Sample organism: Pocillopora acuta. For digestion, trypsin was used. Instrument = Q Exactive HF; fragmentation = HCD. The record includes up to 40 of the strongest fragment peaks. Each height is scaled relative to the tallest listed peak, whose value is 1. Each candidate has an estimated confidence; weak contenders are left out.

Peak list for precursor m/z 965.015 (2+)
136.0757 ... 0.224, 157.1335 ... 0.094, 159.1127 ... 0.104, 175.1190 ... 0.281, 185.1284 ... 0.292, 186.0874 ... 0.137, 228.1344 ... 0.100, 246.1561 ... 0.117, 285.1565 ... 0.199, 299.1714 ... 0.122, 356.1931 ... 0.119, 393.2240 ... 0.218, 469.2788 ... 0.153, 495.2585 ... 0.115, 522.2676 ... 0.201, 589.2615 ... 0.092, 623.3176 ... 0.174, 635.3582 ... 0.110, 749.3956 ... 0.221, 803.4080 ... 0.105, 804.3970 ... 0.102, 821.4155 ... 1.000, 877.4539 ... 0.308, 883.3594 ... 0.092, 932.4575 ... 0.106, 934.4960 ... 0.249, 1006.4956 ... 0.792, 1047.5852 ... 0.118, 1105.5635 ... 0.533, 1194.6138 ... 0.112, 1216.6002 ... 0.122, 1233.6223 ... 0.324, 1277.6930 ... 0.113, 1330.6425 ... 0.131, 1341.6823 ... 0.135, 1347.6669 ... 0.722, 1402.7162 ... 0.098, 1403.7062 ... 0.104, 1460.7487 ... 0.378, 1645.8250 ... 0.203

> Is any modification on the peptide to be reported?
None.

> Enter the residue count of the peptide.
Residues: 17.

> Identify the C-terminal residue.
R, that is, arginine.

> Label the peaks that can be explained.
y_1 +R 175.12, y_2 +A 246.16, y_3 +F 393.22, y_4 +E 522.27, y_6 +NL 749.40, y_7 +Q 877.45, y_8 +E 1006.50, y_9 +V 1105.56, y_10 +Q 1233.62, y_11 +N 1347.67, y_12 +L 1460.75, y_14 +GQ 1645.83, b_2 +LA 185.13, b_5 +VGQ 469.28, y_10-NH3 1216.60, y_11-NH3 1330.64, a_2 157.13, internal GQ 186.09, internal LN 228.13, internal VGQ 285.16, internal GQL 299.17, internal QLN 356.19

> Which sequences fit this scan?
LAVGQLNQVEQNLEFAR
Estimated confidence: confident, 99%
Also possible: -
Likely co-fragmented peptide: LAM[Oxidation]QEFM[Oxidation]LLPTGASNFK, charge 2, m/z 965.47; its peaks: y_4 495.26, b_5 589.26, y_6 623.32, y_8 821.42, y_9 934.50, y_10 1047.59, y_11 1194.61, y_12 1341.68